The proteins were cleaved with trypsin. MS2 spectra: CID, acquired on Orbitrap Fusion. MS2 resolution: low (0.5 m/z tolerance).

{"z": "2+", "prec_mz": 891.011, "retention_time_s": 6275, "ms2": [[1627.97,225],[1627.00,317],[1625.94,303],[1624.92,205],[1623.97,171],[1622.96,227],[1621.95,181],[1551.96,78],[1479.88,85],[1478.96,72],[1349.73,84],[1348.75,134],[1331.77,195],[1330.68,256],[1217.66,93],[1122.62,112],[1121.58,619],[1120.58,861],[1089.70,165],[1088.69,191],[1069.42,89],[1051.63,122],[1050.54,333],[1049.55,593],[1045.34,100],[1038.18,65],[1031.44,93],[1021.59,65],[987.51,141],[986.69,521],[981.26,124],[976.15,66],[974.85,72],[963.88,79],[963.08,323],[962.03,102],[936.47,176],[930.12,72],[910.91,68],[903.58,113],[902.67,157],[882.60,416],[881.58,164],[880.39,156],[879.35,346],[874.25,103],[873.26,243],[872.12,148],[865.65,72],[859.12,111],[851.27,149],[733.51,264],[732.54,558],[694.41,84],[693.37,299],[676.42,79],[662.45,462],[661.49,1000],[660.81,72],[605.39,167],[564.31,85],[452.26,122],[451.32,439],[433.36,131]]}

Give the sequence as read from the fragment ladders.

Precursor (2+) at m/z 891.011: neutral mass 1780.007 Da.

y-ion series, C-terminus onward, starting at 19.018 (water plus a proton):
y1 451.32: +432.30 = K(+304.21)
y3 661.49: +210.17 = a gap that could be L/I + P
y4 732.54: +71.05 = A
y6 902.67: +170.13 = a gap that could be A + V, or G + L/I
y? 1088.69: +186.02 = a gap that could be W, or A + D, or E + G, or S + V
y? 1348.75: +260.06 = a gap that could be E + M, or F + L/I, or L/I + M(+15.99), or P + Y
From the last y ion up to MH+: 432.26 = Q with the terminal +304.21

We read the b series from the N-terminus, starting from a proton (1.007):
b2 564.31: +563.30 = a gap that could be C(+57.02) + V, or M + Q, after taking off the terminal +304.21
b3 693.37: +129.06 = E
b? 879.35: +185.98 = a gap that could be W, or A + D, or E + G, or S + V
b? 936.47: +57.12 = G
b? 1049.55: +113.08 = L/I
b? 1120.58: +71.03 = A
b? 1330.68: +210.10 = a gap that could be L/I + P
What remains between the final b ion and the whole peptide (MH+, less water)? 432.32 = K(+304.21)

Between the cleavages of b 564.31 and y 1348.75, by the precursor mass: 131.04 = M

That gives [TMTpro]-QME[185.98]GLA[210.10]K[TMTpro]; these steps do not settle the rest. L is written for L/I.

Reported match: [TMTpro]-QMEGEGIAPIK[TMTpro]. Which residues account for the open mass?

- GE: calculated 186.064, observed 185.98
- PI: calculated 210.137, observed 210.10
Total: 1780.005 Da calculated, 1780.007 Da from the precursor.

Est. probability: 0.99
Interpreted peaks:
451.32	y1+
661.49	y3+
732.54	y4+
902.67	y6+
1088.69	y8+
1348.75	y10+
564.31	b2+
693.37	b3+
879.35	b5+
936.47	b6+
1049.55	b7+
1120.58	b8+
1330.68	b10+
676.42	b3-NH3+
1031.44	b7-H2O+
1021.59	a7+
433.36	b1+ or y1-H2O+
1217.66	b9+ or y9+
452.26	y1+ M+1
662.45	y3+ M+1
694.41	b3+ M+1
733.51	y4+ M+1
880.39	b5+ M+1
903.58	y6+ M+1
1050.54	b7+ M+1
1089.70	y8+ M+1
1121.58	b8+ M+1
1349.73	y10+ M+1